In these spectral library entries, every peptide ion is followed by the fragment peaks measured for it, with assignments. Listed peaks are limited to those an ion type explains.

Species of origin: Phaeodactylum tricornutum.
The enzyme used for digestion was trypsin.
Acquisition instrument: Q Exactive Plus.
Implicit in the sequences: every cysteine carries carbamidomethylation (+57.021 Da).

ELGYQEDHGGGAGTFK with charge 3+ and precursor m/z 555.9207
120.0808 [100.0] <imm F>
129.1022 [22.7] <y1-H2O>
130.0862 [8.3] <y1-NH3>
136.0755 [25.1] <imm Y>
147.1126 [13.1] <y1>
186.0874 [2.3] <int. GGA>
215.1386 [14.4] <a2>
225.1227 [6.1] <b2-H2O>
287.1343 [1.4] <int. GAGT>
294.1808 [4.0] <y2>
416.2094 [4.4] <y9++>
523.2906 [2.2] <y5>
529.2371 [3.0] <y11-H2O++>
538.2390 [2.1] <y11++>
593.2636 [4.0] <y12-H2O++>
593.7604 [10.2] <y12-NH3++>
602.2696 [1.9] <y12++>
637.3309 [2.2] <y7>
694.3520 [6.3] <y8>
703.3150 [1.5] <y14-H2O++>
712.3128 [4.1] <y14++>
831.4086 [3.1] <y9>
946.4406 [2.0] <y10>
1075.4792 [1.5] <y11>
Reliability: 0.99

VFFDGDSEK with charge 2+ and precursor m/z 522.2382
84.0448 [2.7] <imm E-H2O>
84.0813 [5.8] <imm K-NH3>
102.0552 [1.9] <imm E>
120.0808 [100.0] <imm F>
129.1021 [8.2] <y1-H2O>
130.0861 [3.2] <y1-NH3>
147.1125 [8.5] <y1>
173.0554 [1.2] <int. DG>
199.0709 [1.8] <int. SE-H2O>
217.0807 [2.2] <int. SE>
219.1488 [61.5] <a2>
235.1074 [2.3] <int. FD-CO>
247.1435 [12.9] <b2>
258.1443 [3.9] <y2-H2O>
260.0870 [1.1] <int. GDS>
263.1023 [2.5] <int. FD>
267.1483 [6.3] <int. FF-CO>
276.1550 [4.0] <y2>
288.0816 [1.9] <int. DGD>
295.1435 [1.7] <int. FF>
320.1227 [1.6] <int. FDG>
345.1790 [1.3] <y3-H2O>
363.1864 [15.2] <y3>
375.1162 [1.8] <int. DGDS>
435.1496 [3.0] <int. FDGD>
478.2125 [2.1] <y4>
517.2263 [1.3] <y5-H2O>
535.2345 [19.3] <y5>
632.2504 [1.5] <y6-H2O>
650.2608 [17.2] <y6>
779.3151 [3.0] <y7-H2O>
797.3290 [34.0] <y7>
944.3964 [9.2] <y8>
Reliability: 0.99

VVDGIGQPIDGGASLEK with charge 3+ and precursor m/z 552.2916
129.1019 [48.6] <y1-H2O>
130.0860 [21.0] <y1-NH3>
147.1123 [28.7] <y1>
171.1486 [65.4] <a2>
186.0867 [24.9] <int. GGA>
199.1436 [25.3] <b2>
228.1337 [9.7] <int. GIG>
230.0762 [8.4] <int. DGG>
258.1438 [28.3] <y2-H2O>
272.1231 [11.0] <int. VDG>
276.1537 [15.0] <y2>
283.1411 [4.8] <int. GQP>
286.1384 [22.4] <int. DGI>
299.1700 [4.9] <int. IGQ>
301.1143 [10.2] <int. DGGA>
326.1700 [24.1] <int. PID>
339.2015 [5.7] <int. QPI>
343.1594 [8.4] <int. DGIG>
371.1927 [14.1] <b4>
385.2072 [19.0] <int. VDGI>
389.2384 [11.0] <y3>
456.2798 [13.6] <a5>
476.2715 [18.6] <y4>
484.2777 [12.0] <b5>
493.7613 [12.3] <y10++>
541.2974 [5.6] <b6>
604.3289 [11.1] <y6>
641.3576 [5.7] <a7>
651.3403 [4.9] <b7-H2O>
652.3315 [5.0] <b7-NH3>
661.3497 [40.3] <y7>
669.3547 [21.0] <b7>
758.3646 [8.9] <y8-H2O>
776.3754 [100.0] <y8>
889.4568 [15.2] <y9>
968.5083 [5.7] <y10-H2O>
986.5106 [35.1] <y10>
Reliability: 0.99

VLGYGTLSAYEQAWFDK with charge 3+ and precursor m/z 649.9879
136.0751 [100.0] <imm Y>
141.0653 [3.6] <int. GT-H2O>
147.1121 [18.7] <y1>
159.0757 [18.3] <int. GT>
159.0909 [28.7] <imm W>
173.1280 [2.8] <int. LS-CO>
183.1123 [2.9] <int. LS-H2O>
185.1641 [36.8] <a2>
187.1431 [11.5] <int. TL-CO>
197.1276 [4.1] <int. TL-H2O>
201.1226 [9.8] <int. LS>
213.1590 [13.1] <b2>
215.1382 [12.8] <int. TL>
258.1227 [8.7] <int. AW>
262.1383 [19.3] <y2>
270.1794 [3.4] <b3>
293.1125 [3.1] <int. YE>
329.1440 [4.3] <int. EQA>
388.6865 [3.2] <y6-H2O++>
409.2051 [27.2] <y3>
573.3009 [9.8] <b6-H2O>
595.2819 [18.7] <y4>
666.3191 [17.1] <y5>
777.3599 [12.0] <y6-NH3>
794.3814 [13.9] <y6>
844.4528 [3.7] <b9-H2O>
905.4055 [3.6] <y7-H2O>
923.4080 [17.0] <y7>
1086.4944 [11.3] <y8>
1244.5403 [5.3] <y10>
Reliability: 0.99

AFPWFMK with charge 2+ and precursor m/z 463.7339
70.0655 [47.1] <imm P>
84.0809 [13.0] <imm K-NH3>
104.0528 [4.3] <imm M>
120.0803 [100.0] <imm F>
129.1013 [11.1] <y1-H2O>
130.0857 [6.7] <y1-NH3>
147.1124 [16.0] <y1>
159.0912 [2.3] <imm W>
191.1167 [53.4] <a2>
219.1119 [6.0] <b2>
245.1279 [1.5] <int. FP>
256.1446 [9.9] <int. PW-CO>
278.1518 [8.3] <y2>
284.1374 [27.4] <int. PW>
306.1581 [1.1] <int. WF-CO>
334.1518 [2.4] <int. WF>
354.6783 [18.9] <y5++>
425.2211 [14.8] <y3>
431.2049 [19.1] <int. FPW>
611.2943 [9.8] <y4>
708.3505 [10.5] <y5>
Reliability: 0.98